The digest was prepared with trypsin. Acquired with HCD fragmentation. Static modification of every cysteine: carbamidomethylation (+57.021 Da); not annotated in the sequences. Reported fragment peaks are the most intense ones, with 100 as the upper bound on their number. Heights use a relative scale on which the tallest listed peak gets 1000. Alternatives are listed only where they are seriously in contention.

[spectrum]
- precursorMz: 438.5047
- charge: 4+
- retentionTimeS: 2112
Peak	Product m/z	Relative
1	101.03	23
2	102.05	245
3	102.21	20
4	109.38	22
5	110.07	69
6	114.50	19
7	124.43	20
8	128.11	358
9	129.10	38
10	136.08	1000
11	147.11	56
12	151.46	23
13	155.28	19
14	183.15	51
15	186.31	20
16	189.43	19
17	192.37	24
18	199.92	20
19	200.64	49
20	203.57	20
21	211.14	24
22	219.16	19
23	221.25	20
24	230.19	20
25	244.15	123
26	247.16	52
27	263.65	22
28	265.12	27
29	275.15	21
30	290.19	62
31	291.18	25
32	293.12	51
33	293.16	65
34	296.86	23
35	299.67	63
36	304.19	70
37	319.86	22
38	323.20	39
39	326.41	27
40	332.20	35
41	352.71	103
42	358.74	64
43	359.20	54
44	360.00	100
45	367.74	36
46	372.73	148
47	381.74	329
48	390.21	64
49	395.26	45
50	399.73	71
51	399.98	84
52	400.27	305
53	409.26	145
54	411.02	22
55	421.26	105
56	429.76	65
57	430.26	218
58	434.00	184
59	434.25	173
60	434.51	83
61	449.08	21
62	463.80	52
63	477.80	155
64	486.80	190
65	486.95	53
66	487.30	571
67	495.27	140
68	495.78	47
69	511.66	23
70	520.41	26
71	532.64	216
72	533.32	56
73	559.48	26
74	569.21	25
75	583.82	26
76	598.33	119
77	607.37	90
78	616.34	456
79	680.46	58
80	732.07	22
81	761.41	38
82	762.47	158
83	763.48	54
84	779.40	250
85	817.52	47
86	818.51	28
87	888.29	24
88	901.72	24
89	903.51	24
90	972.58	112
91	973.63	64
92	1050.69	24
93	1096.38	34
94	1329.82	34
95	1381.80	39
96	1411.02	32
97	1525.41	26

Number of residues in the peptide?
14 residues long.

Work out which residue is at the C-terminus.
Lysine, symbol K.

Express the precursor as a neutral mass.
That works out to 1749.990 Da: (m/z − 1.00728) × 4.

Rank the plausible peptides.
[Acetyl]-LHIRTVPLYESPRK
Match probability: 0.99
Competing matches: none in contention

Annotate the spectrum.
147.11 y1+ | 400.27 y3+ | 200.64 y3++ | 487.30 y4+ | 244.15 y4++ | 616.34 y5+ | 779.40 y6+ | 390.21 y6++ | 495.27 y8++ | 486.95 y12+++ | 532.64 y13+++ | 293.16 b2+ | 332.20 b5++ | 762.47 b6+ | 381.74 b6++ | 430.26 b7++ | 486.80 b8++ | 129.10 y1-H2O+ | 598.33 y5-H2O+ | 299.67 y5-H2O++ | 275.15 b2-H2O+ | 323.20 b5-H2O++ | 372.73 b6-H2O++ | 421.26 b7-H2O++ | 477.80 b8-H2O++ | 128.11 a1+ | 434.00 prec-H2O++++ | 434.25 prec-NH3++++ | 183.15 int. PL-CO | 211.14 int. PL | 265.12 int. YE-CO | 293.12 int. YE | 102.05 immonium E | 110.07 immonium H | 136.08 immonium Y

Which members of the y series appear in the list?
y1, y3, y4, y5, y6, y8, y12 and y13.